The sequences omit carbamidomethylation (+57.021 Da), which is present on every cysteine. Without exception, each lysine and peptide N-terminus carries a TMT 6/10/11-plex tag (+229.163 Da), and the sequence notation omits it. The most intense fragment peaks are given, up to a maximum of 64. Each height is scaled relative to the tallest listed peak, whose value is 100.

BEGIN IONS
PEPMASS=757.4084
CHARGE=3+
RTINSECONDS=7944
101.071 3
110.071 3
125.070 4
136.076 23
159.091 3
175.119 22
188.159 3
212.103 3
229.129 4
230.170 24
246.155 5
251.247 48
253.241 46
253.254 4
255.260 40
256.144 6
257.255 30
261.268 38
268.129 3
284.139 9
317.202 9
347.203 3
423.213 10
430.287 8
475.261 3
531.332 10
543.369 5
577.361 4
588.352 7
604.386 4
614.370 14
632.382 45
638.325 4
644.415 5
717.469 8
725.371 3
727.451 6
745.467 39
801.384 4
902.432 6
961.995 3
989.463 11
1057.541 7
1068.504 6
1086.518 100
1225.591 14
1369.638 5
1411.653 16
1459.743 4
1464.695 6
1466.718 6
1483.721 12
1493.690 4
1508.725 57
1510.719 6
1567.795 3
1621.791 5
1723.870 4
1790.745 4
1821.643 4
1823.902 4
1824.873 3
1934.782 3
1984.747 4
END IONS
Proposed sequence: SLTTLPWRPSTYYQTAR
Confidence in the match: 99%
Mods: only the fixed ones; Calculated mass: 2269.2058 Da; Precursor mass error: -1.1 ppm; Intensity explained: 57%; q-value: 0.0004; Source protein: Tektin (MGAL_10B026084, A0A8B6GHQ1); Protein positions: 86-102; Observed mass: 2269.203 Da; Stretches of unproven order: P6-R8
Matched peaks: 101.07 imm(Q) | 136.08 imm(Y) | 159.09 imm(W) | 175.12 y1 | 229.13 y2-NH3 | 230.17 cleaved tag | 246.16 y2 | 256.14 PW-CO internal | 284.14 PW internal | 317.20 b1 | 347.20 y3 | 430.29 b2 | 475.26 y4 | 531.33 b3 | 604.39 a4 | 614.37 b4-H2O | 632.38 b4 | 638.33 y5 | 717.47 a5 | 725.37 PWRPST internal | 727.45 b5-H2O | 745.47 b5 | 801.38 y6 | 902.43 y7 | 989.46 y8 | 1068.50 y9-H2O | 1086.52 y9 | 1225.59 y10-NH3 | 1508.73 y12-NH3 | 1621.79 y13-NH3 | 1823.90 y15-NH3

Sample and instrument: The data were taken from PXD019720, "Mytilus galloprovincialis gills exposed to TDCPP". Sample from Mytilus galloprovincialis. The digestion used trypsin. MS instrument: LTQ Orbitrap Elite.